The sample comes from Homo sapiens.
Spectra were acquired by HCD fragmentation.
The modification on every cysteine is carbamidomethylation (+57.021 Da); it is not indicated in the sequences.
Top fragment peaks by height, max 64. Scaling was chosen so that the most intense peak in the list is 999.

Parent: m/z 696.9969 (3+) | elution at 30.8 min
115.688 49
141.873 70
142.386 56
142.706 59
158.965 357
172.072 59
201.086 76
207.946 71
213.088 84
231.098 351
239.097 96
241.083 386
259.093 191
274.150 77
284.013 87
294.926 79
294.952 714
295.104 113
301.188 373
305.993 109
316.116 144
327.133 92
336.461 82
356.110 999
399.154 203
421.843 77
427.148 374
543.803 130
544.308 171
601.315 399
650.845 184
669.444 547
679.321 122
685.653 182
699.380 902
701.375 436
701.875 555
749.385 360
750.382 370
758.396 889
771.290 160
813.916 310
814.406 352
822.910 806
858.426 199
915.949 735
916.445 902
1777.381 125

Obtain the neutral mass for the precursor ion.
Take the m/z, subtract 1.00728, multiply what remains by 3, and you get 2087.969 Da.

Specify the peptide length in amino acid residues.
Its length is 19 residues.

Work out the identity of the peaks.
[(699.38, "y6+"), (543.80, "y10++"), (601.32, "y11++"), (650.85, "y12++"), (701.38, "y13++"), (758.40, "y14++"), (822.91, "y15++"), (858.43, "y16++"), (915.95, "y17++"), (259.09, "b2+"), (749.39, "y14-H2O++"), (813.92, "y15-H2O++"), (814.41, "y15-NH3++"), (241.08, "b2-H2O+"), (356.11, "b3-H2O+"), (427.15, "b4-H2O+"), (771.29, "b7-H2O+"), (231.10, "a2+"), (201.09, "int AE"), (316.12, "int EDA"), (544.31, "y10++ isotope"), (701.88, "y13++ isotope"), (916.45, "y17++ isotope")]

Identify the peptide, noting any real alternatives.
EEDAENTVDTASKPGLQER - 99%

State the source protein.
Tubby-related protein 3 (TULP3, O75386), residues 109 to 127.

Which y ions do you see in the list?
y6, y10, y11, y12, y13, y14, y15, y16 and y17.

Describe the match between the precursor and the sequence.
Compared with the calculated m/z (696.9942), the error amounts to +3.9 ppm.